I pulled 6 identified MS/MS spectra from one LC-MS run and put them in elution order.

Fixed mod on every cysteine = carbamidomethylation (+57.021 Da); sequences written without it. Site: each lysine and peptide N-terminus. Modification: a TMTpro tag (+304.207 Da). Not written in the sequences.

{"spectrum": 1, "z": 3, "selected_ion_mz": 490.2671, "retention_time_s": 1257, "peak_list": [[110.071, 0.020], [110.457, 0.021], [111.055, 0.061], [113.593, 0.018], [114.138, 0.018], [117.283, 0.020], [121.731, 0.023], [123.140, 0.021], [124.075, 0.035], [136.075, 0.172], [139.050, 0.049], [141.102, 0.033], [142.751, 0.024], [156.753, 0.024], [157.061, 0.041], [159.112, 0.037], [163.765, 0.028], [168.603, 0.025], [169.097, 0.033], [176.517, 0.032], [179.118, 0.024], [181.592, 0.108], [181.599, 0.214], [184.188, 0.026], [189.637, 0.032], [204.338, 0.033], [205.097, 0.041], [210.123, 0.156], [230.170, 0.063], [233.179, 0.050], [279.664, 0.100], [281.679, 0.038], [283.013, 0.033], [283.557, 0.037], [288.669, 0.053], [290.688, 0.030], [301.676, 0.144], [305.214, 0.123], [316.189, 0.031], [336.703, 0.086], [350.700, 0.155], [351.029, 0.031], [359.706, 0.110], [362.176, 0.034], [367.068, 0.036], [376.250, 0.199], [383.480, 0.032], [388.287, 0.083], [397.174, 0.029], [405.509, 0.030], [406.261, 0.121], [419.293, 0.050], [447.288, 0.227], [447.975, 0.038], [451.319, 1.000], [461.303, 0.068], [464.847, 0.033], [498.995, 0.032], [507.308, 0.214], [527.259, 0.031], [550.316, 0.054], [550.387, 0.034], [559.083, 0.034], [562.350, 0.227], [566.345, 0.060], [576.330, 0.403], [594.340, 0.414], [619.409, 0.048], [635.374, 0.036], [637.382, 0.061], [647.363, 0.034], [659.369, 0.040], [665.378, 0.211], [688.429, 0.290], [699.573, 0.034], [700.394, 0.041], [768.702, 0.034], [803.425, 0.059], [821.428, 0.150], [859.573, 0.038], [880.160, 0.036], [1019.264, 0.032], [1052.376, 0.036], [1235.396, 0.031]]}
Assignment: TTSASS(+79.97)VK
Probability correct: 0.85
Not ruled out: TTSAS(+79.97)SVK 0.10
The site of the modification is ambiguous.
Elemental formula: C47[13C]14H108N11[15N]4O23P
Error: -2.5 ppm
Organism: Mus musculus
Measured neutral mass: 1467.779 Da
Annotated peaks (first sequence):
y1: 451.319
b3: 594.340
b3-H2O: 576.330
b2: 507.308
b4: 665.378
b6-H3PO4: 821.428
whole tag: 305.214
b1: 406.261
a4: 637.382
a3: 566.345
y3-H3PO4: 619.409
b4-H2O: 647.363
y2: 550.387

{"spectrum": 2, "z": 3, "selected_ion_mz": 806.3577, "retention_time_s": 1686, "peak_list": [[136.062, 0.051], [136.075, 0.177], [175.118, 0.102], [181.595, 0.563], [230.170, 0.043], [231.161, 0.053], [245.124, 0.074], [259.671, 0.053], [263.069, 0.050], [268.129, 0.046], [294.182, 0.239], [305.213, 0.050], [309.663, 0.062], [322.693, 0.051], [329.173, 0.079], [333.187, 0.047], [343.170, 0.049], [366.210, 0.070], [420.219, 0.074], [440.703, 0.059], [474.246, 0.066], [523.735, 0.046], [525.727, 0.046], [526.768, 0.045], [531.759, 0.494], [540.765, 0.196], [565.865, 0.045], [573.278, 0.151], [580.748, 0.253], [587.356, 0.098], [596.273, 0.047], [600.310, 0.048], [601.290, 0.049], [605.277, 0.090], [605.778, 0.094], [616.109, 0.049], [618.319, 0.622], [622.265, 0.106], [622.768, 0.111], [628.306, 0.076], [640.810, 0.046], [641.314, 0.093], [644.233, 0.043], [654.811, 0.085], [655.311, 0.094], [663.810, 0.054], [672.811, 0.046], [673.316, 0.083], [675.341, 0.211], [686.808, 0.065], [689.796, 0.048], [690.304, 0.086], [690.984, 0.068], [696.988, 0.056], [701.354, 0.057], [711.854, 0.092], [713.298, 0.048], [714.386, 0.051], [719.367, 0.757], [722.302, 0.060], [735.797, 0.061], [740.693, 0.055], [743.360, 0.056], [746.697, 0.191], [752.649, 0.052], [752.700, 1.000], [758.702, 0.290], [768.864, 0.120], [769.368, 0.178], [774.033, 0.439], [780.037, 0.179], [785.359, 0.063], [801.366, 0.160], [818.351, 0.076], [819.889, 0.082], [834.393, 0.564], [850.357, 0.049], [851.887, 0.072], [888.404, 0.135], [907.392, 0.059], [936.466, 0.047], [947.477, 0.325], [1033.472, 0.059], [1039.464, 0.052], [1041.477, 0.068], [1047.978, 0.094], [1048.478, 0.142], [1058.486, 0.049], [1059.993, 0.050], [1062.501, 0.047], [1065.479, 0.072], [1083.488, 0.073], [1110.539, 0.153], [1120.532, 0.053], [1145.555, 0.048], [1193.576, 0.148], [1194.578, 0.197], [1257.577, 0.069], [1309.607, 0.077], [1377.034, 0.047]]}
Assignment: RGS(+79.97)GSSEDM(+15.99)YLDTPTSASR
Probability correct: 0.99
Elemental formula: C88[13C]7H155N26[15N]2O41PS
Error: -1.1 ppm
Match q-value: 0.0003
Organism: Mus musculus
Measured neutral mass: 2416.051 Da
Annotated peaks:
y7: 719.367
y6: 618.319
y8: 834.393
b8-H3PO4++: 531.759
y9: 947.477
b8++: 580.748
b3-H3PO4++: 294.182
y11-CH4SO iso1: 1194.578
imm. Y: 136.075
y10: 1110.539
y11-CH4SO: 1193.576
y1: 175.118
b3-H3PO4: 587.356
b9-H3PO4++ iso1: 605.778
b9-H3PO4++: 605.277
y4: 420.219
y2-NH3: 245.124
b5-H3PO4++: 366.210
y11: 1257.577
y9++: 474.246
y12++: 686.808
y6++: 309.663
b10++: 735.797
y7-H2O: 701.354
b2++: 259.671
b1++: 231.161
b4-H3PO4++: 322.693
whole tag: 305.213
y6-NH3: 601.290
b3++: 343.170
y6-H2O: 600.310
y3: 333.187
b8-H3PO4: 1062.501

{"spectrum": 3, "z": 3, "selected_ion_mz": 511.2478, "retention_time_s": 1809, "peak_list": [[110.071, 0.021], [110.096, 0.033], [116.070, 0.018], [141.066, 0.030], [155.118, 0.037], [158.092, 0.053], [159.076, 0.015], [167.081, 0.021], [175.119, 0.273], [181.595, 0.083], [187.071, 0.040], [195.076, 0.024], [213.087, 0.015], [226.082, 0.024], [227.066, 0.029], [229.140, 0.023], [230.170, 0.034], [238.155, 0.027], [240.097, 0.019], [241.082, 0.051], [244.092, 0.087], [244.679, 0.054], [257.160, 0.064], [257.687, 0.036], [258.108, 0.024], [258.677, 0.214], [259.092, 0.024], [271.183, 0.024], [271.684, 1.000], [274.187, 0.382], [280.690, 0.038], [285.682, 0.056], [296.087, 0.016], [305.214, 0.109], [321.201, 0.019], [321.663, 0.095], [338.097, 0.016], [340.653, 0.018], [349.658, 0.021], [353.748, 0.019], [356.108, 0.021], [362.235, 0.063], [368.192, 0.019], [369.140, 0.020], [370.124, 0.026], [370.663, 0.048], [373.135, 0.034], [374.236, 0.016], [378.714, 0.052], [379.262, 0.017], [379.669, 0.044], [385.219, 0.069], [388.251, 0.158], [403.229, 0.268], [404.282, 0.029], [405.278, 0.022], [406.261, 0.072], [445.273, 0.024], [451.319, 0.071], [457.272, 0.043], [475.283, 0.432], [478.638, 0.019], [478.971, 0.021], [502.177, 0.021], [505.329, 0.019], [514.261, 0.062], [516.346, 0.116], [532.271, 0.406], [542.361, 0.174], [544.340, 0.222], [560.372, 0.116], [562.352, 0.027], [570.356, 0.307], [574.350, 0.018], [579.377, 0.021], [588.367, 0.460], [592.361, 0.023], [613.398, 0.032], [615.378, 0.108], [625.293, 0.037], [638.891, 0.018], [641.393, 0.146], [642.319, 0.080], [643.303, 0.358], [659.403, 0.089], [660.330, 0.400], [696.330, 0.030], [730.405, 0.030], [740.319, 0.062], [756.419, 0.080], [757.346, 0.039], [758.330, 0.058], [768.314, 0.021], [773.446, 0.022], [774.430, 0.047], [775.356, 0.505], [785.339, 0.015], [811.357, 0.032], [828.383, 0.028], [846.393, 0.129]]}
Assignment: TS(+79.97)LADQEEVR
Probability correct: 0.98
Elemental formula: C54[13C]7H104N15[15N]2O26P
Error: -2.3 ppm
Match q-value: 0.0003
Organism: Mus musculus
Measured neutral mass: 1530.722 Da
Annotated peaks:
y6: 775.356
b3-H3PO4: 588.367
b2-H3PO4: 475.283
y4: 532.271
y5: 660.330
y2: 274.187
y5-NH3: 643.303
y1: 175.119
y3: 403.229
y7: 846.393
whole tag: 305.214
y5-H2O++: 321.663
b4-H3PO4: 659.403
int(DQ): 244.092
y5-H2O: 642.319
b1: 406.261
y3-H2O: 385.219
y2-NH3: 257.160
y4-H2O: 514.261
y6-NH3: 758.330
y1-NH3: 158.092
int(EE-H2O): 241.082
b5-H3PO4: 774.430
y6-NH3++: 379.669
int(AD): 187.071
y6-H2O: 757.346
int(DQE): 373.135
y7-H2O: 828.383
int(EE): 259.092
int(QE): 258.108
int(DQEE): 502.177
int(QE-H2O): 240.097
int(AD-CO): 159.076

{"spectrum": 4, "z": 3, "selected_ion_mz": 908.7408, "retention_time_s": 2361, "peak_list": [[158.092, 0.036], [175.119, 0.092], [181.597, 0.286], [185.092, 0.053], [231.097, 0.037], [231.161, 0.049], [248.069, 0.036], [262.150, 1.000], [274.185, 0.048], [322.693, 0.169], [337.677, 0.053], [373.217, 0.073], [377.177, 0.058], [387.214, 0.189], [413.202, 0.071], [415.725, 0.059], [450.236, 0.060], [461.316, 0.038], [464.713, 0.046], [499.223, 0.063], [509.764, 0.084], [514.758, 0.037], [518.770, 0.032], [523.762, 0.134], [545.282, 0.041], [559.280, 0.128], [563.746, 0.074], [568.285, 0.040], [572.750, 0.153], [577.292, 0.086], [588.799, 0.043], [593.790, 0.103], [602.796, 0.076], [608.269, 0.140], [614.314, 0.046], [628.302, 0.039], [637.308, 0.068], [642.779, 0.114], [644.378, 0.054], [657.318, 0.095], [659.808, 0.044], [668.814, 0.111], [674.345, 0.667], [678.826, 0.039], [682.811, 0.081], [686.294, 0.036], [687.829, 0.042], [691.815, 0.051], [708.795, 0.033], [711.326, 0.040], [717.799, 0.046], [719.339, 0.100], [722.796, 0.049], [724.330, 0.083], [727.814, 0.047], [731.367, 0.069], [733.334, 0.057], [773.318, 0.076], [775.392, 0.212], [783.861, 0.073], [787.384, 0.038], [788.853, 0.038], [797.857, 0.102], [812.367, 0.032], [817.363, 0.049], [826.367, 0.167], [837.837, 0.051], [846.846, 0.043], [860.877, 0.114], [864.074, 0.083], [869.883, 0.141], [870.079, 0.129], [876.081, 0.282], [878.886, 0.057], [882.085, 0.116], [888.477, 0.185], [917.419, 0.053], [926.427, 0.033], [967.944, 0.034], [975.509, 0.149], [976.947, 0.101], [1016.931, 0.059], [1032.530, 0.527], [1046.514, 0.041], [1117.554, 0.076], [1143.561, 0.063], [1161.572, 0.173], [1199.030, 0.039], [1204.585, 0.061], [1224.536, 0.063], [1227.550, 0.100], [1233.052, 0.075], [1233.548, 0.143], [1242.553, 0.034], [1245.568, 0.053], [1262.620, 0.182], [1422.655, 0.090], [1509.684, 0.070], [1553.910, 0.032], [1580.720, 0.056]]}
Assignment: RNS(+79.97)EGSEASCTEGSLTPSLDSR
Probability correct: 0.99
Elemental formula: C98[13C]7H176N31[15N]2O47PS
Error: -0.9 ppm
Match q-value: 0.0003
Organism: Mus musculus
Measured neutral mass: 2723.201 Da
Annotated peaks:
y2: 262.150
y6: 674.345
y10: 1032.530
p-H3PO4+++: 876.081
y7: 775.392
b4-H3PO4++: 387.214
y8: 888.477
y12: 1262.620
y11: 1161.572
b3-H3PO4++: 322.693
b13-H3PO4++: 826.367
b7++: 572.750
y9: 975.509
b14-H3PO4++: 869.883
b8++: 608.269
b7-H3PO4++: 523.762
y5-H2O: 559.280
b9-H2O++: 642.779
b12-H3PO4++: 797.857
b16-H3PO4++: 976.947
y6-NH3: 657.318
y1: 175.119
y13: 1422.655
y5: 577.292
b10-H3PO4++: 682.811
b8-H3PO4: 1117.554
b9-H3PO4++: 602.796
b11-H2O++: 773.318
b7-H2O++: 563.746
int(PSLD): 413.202
y14: 1509.684
b6-H2O++: 499.223
y11-H2O: 1143.561
b9-H3PO4: 1204.585
b5-H3PO4++: 415.725
b16-H2O++: 1016.931
y3: 377.177
b11-H3PO4++: 733.334
y15: 1580.720
b3-H3PO4: 644.378
y6++: 337.677
int(PS): 185.092
b12-H2O++: 837.837
b1++: 231.161
b10-H2O++: 722.796
b5++: 464.713
b12++: 846.846
b7-H3PO4: 1046.514
b1: 461.316
int(TE): 231.097
y1-NH3: 158.092
int(SC): 248.069
b15-H3PO4++: 926.427

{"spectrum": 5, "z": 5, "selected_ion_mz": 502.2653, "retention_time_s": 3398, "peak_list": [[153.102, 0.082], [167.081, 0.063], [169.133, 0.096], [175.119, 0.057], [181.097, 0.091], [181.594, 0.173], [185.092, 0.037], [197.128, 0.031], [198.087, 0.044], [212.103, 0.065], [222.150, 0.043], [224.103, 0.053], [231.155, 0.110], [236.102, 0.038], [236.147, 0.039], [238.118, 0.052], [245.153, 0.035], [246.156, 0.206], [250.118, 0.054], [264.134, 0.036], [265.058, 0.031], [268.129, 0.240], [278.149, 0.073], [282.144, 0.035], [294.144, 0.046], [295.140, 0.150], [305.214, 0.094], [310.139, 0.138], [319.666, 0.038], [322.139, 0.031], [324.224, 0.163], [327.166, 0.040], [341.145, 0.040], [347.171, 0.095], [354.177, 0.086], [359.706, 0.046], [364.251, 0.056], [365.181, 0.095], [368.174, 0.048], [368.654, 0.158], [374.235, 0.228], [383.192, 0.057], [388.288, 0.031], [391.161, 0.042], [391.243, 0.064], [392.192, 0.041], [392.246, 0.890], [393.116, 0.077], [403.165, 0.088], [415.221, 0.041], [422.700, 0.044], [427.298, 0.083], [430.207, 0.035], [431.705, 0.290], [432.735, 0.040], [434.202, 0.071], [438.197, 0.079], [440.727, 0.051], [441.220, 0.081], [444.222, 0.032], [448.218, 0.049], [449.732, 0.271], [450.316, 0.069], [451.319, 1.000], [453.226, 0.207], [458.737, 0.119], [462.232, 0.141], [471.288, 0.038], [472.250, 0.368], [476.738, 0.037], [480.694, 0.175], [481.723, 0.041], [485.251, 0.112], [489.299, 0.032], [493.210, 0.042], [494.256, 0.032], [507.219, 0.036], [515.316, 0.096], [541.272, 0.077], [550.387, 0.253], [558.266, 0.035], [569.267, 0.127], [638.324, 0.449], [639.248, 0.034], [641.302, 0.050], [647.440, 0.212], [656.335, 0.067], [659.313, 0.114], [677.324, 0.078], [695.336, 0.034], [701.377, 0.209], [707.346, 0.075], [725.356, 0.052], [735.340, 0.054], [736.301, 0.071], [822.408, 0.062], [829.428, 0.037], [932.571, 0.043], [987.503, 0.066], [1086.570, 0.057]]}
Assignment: SPPDQSAVPNT(+79.97)PPSTPVK
Probability correct: 0.95
Elemental formula: C95[13C]14H178N23[15N]4O37P
Error: -2.6 ppm
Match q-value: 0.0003
Organism: Mus musculus
Measured neutral mass: 2506.290 Da
Annotated peaks:
y1: 451.319
b1: 392.246
y2: 550.387
y3: 647.440
b4: 701.377
y3++: 324.224
int(PPD): 310.139
y7++: 515.316
whole tag: 305.214
int(PPDQ): 438.197
int(PNT(+79.97)): 393.116
b7: 987.503
int(PPST): 383.192
b8: 1086.570
a1: 364.251
y6: 932.571
int(PDQ): 341.145
b2-H2O: 471.288
b5: 829.428
int(PPS-H2O): 264.134
int(PPS): 282.144
b2: 489.299

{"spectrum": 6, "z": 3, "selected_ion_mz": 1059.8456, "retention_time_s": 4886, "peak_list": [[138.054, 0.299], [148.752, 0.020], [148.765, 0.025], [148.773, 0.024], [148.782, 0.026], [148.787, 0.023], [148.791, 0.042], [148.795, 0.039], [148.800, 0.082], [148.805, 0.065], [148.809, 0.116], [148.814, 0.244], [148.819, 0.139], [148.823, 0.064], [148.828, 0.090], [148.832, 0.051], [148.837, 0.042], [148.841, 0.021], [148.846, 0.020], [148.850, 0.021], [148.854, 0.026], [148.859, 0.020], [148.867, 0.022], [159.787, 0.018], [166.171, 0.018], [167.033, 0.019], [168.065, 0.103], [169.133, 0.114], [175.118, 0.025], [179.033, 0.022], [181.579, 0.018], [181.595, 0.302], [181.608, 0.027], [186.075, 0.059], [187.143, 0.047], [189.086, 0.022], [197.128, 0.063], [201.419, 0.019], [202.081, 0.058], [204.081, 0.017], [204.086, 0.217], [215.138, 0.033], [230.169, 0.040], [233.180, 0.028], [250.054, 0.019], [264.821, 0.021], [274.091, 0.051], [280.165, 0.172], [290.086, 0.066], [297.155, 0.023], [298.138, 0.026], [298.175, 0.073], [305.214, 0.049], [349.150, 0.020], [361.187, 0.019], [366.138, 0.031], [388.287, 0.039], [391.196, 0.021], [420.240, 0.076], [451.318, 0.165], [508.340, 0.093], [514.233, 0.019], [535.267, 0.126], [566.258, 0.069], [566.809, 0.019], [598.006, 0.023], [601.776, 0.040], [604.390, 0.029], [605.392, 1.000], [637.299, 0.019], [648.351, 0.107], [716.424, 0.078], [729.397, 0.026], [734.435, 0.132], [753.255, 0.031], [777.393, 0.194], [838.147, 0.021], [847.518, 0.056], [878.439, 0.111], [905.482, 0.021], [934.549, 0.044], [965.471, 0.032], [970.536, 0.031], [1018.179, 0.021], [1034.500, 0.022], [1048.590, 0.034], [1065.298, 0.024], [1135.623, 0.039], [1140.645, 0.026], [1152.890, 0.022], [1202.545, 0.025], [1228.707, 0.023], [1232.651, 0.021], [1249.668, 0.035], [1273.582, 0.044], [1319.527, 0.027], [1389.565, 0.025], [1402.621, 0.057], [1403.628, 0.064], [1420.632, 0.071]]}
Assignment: DDLETSS(+79.97)DAAEPVTINSNSLEPGK
Probability correct: 0.90
Not ruled out: DDLETS(+79.97)SDAAEPVTINSNSLEPGK 0.05
The site of the modification is ambiguous.
Elemental formula: C118[13C]14H216N29[15N]4O54P
Error: -3.4 ppm
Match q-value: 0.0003
Organism: Mus musculus
Measured neutral mass: 3176.515 Da
Annotated peaks (first sequence):
y3: 605.392
b4: 777.393
int(PVT-H2O): 280.165
y1: 451.318
y4: 734.435
b2: 535.267
b5: 878.439
b3: 648.351
y2: 508.340
y4-H2O: 716.424
b1: 420.240
int(PVT): 298.175
b11-H3PO4: 1420.632
y5: 847.518
whole tag: 305.214
y6: 934.549
y8: 1135.623
y9: 1249.668
y7: 1048.590
b6: 965.471
int(AEP): 298.138
b10: 1389.565
b7-H3PO4: 1034.500
y9-NH3: 1232.651

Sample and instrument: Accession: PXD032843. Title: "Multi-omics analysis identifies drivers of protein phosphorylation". Source species: Mus musculus. The sample: strain: Collaborative Cross strains (mixed in multiplex); material: heart; treatment: fasted 6 hours; extract: Fe-NTA phosphopeptide enrichment; multiplexed samples: male and female mice of 58 Collaborative Cross strains plus pooled reference. Digestion: trypsin. MS2 fragmentation method: HCD.